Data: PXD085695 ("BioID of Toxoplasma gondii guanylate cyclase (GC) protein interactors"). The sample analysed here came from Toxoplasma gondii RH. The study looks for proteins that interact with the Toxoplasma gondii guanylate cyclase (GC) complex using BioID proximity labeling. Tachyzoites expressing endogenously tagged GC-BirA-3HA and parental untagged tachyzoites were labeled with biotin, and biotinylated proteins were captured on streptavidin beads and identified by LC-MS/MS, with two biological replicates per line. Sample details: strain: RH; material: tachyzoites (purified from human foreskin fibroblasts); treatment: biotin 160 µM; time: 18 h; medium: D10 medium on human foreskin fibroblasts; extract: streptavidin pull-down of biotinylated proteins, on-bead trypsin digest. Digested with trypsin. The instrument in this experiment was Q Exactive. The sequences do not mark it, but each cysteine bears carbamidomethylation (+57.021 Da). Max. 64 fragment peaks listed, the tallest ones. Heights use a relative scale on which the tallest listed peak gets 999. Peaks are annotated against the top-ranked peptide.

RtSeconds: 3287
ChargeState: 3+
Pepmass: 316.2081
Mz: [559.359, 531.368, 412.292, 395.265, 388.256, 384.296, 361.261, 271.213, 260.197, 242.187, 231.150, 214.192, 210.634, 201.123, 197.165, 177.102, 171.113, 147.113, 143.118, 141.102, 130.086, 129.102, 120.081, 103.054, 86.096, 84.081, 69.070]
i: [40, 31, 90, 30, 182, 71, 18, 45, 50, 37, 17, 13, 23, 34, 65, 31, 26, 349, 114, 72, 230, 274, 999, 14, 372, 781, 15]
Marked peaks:
y1+: 147.113
y2+: 260.197
y4+: 388.256
b2+: 242.187
b4+: 412.292
b5+: 559.359
y1-H2O+: 129.102
y1-NH3+: 130.086
b4-NH3+: 395.265
a2+: 214.192
a4+: 384.296
a5+: 531.368
internal LG-CO: 143.118
internal LG: 171.113
K-NH3 immonium: 84.081
L/I immonium: 86.096
F immonium: 120.081
Candidate sequences:
  KILGFAGIK [very strong]
Chemical formula: C46H79N11O10
Precursor mass error: +1.4 ppm
From protein: Small ribosomal subunit protein uS5 (BN1205_106930, B9PZF2)
Residues: 194-202
Taxon: Toxoplasma gondii
Neutral mass: 945.602 Da
Order taken from the database: K1-I2, L3-G4, A6-G7